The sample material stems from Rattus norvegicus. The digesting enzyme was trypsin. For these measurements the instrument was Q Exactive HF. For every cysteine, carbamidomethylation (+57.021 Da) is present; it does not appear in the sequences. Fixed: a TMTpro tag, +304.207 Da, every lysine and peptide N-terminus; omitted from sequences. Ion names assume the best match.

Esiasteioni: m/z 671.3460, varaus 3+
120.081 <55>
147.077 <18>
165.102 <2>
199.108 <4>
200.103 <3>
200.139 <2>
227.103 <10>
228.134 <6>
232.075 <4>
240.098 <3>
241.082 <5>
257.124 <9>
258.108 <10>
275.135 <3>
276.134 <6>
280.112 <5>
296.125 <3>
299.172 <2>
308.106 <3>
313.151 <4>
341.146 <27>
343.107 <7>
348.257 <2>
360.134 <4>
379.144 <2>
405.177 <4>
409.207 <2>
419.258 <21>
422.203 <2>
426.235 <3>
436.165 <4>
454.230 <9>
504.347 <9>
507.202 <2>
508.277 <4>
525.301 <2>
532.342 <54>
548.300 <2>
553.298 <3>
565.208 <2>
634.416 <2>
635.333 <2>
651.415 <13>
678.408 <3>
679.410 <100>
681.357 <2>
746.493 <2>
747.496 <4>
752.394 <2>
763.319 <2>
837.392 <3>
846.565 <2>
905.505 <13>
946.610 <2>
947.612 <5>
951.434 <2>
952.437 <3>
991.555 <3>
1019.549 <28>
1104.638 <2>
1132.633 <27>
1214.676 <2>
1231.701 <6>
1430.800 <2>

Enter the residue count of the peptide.
Peptide length = 14 residues.

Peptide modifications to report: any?
No modifications to list.

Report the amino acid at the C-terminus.
Glutamine, written Q.

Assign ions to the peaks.
b3 679.410
imm. F 120.081
b2 532.342
b6 1019.549
int PEN 341.146
b7 1132.633
b1 419.258
y1 147.077
b5 905.505
a3 651.415
int PE 227.103
y2-NH3 258.108
y2-H2O 257.124
int PENL 454.230
a2 504.347
int FQ 276.134
int NL 228.134
b8 1231.701
int CF-CO 280.112
int QAC 360.134
int AC 232.075
y3-NH3 405.177
int CFQ 436.165
int PE-CO 199.108
int PENLV 553.298
a6 991.555
int CF 308.106
y2 275.135
int QA 200.103
b8-NH3 1214.676
int NL-CO 200.139
int VQA 299.172
int PENLVQ 681.357
int QACF 507.202
b10 1430.800
y3 422.203
int ACF 379.144
y4-NH3 565.208
a7 1104.638

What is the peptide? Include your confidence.
1) NLFPENLVQACFQQ (99%)

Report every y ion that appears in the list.
y1, y2 and y3.